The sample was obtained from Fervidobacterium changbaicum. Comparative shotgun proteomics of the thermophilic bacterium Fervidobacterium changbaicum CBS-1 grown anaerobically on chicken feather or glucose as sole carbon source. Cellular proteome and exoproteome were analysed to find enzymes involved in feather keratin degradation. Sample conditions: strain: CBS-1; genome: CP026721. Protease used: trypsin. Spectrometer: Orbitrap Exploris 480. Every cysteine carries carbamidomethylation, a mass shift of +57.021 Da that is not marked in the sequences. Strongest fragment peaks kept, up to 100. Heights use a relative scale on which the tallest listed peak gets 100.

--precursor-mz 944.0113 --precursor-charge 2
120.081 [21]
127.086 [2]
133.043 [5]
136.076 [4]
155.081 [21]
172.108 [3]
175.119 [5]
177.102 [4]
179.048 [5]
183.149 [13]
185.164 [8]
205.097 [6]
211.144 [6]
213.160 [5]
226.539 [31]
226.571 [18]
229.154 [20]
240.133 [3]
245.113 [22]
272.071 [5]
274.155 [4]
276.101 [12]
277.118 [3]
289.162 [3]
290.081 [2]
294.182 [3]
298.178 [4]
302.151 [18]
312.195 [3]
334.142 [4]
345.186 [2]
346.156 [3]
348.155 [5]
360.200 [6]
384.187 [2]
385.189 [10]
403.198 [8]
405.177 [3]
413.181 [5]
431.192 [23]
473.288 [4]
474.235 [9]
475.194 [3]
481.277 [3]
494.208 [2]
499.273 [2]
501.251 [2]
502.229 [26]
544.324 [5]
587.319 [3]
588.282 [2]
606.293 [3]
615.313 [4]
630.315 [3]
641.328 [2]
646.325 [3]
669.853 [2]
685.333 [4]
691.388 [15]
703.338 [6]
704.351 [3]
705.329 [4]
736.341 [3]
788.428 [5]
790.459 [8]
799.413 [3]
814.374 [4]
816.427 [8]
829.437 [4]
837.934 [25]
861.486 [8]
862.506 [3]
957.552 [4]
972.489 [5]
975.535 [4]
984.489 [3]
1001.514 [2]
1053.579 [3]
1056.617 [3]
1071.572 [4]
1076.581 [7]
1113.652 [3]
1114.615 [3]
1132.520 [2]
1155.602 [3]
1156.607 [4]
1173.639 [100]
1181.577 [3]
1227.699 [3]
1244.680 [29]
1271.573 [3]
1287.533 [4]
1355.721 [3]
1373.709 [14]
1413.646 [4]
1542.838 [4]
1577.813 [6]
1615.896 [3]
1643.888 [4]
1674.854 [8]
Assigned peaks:
175.119: y1
289.162: y2
360.200: y3
473.288: y4
544.324: y5
691.388: y6
790.459: y7
861.486: y8
975.535: y9
1076.581: y10
1173.639: y11
587.319: y11++
1244.680: y12
1373.709: y13
1577.813: y15
1674.854: y16
837.934: y16++
213.160: b2
1156.607: y11-NH3
1355.721: y13-H2O
185.164: a2
302.151: int PGF
334.142: int GFE
348.155: int FEA
384.187: int APTN
405.177: int GFEA
431.192: int PGFE
502.229: int PGFEA
120.081: imm(F)
ID: LVPGFEAPTNAVFALANR, probability 99%
PTMs: none; Chemical formula: C87H135N23O24; Monoisotopic mass: 1886.0050 Da; Precursor error: +1.6 ppm; Explained intensity: 50%